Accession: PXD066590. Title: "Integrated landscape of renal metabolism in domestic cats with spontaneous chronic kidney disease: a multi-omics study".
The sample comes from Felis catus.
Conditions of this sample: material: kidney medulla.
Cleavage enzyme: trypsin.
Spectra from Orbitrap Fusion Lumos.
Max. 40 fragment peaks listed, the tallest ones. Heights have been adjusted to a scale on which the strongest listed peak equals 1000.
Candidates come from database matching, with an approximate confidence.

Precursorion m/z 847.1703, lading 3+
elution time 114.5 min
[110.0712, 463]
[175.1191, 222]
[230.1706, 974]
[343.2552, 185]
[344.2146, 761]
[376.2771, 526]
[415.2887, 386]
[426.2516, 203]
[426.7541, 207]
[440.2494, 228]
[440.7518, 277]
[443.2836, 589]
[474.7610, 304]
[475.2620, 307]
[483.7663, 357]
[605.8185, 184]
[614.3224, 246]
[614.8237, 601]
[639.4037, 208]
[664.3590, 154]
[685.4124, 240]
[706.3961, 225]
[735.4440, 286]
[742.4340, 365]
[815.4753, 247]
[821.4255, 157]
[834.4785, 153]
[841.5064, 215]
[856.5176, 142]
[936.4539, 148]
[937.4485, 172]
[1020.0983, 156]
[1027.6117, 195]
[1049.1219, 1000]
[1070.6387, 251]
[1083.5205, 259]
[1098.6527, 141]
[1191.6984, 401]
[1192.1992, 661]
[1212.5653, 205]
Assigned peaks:
| m/z | ion |
|---|---|
| 175.1191 | y1 |
| 1070.6387 | y9 |
| 815.4753 | y12^2+ |
| 1049.1219 | y17^2+ |
| 1098.6527 | y18^2+ |
| 344.2146 | b1 |
| 443.2836 | b2 |
| 639.4037 | b4 |
| 735.4440 | b10^2+ |
| 426.2516 | b2-NH3 |
| 415.2887 | a2 |
| 841.5064 | precursor-NH3^3+ |
| 230.1706 | intact tag |
Candidates, best first:
1) (tmt)-NVPVITGSK(tmt)DLQNVNITLR 0.90
Modified residues: a TMT 6/10/11-plex tag on the N-terminus and a TMT 6/10/11-plex tag on K9
Chemical formula: C106[13C]8H197N29[15N]2O33
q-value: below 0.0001
Stretches of unproven order: P3-V4, I5-G7, S8-D10, L11-L18